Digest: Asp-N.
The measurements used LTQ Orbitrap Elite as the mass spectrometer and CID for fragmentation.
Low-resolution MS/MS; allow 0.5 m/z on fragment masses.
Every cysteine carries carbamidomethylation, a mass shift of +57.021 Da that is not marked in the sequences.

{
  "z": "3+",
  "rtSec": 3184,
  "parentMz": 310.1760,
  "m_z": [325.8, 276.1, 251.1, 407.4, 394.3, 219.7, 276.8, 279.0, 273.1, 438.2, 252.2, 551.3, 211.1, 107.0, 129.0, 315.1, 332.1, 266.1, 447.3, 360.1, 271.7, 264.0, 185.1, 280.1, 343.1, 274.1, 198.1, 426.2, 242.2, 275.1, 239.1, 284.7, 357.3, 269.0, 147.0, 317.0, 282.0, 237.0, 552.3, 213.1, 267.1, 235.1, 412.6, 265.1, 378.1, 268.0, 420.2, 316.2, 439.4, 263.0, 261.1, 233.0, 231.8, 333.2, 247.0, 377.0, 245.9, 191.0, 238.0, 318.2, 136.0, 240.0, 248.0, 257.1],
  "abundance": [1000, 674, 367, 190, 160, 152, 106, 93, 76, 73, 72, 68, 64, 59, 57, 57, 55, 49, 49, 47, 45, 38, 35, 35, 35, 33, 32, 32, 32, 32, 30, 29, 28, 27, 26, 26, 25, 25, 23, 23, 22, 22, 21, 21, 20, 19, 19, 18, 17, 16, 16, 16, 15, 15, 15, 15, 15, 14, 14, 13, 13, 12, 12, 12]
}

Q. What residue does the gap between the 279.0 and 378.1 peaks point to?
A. A residue mass of 99.1, that of valine (V), matches the observed gap of 99.1.

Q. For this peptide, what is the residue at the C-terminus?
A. Lysine [K].

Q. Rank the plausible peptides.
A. DYVLKYK (confidence 98%)

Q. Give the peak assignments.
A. y3 = 438.2, y3^2 = 219.7, y4 = 551.3, y4^2 = 276.1, y5^2 = 325.8, y6^2 = 407.4, b2 = 279.0, b3 = 378.1, a2 = 251.1, y3+i = 439.4, y4+i = 552.3

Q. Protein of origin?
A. Fructose-bisphosphate aldolase (fba1, P36580), residues 301 to 307.

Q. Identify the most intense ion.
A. Identity of m/z 325.8: y5^2 - the last 5 residues (VLKYK), charge 2+.

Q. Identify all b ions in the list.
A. b2 and b3.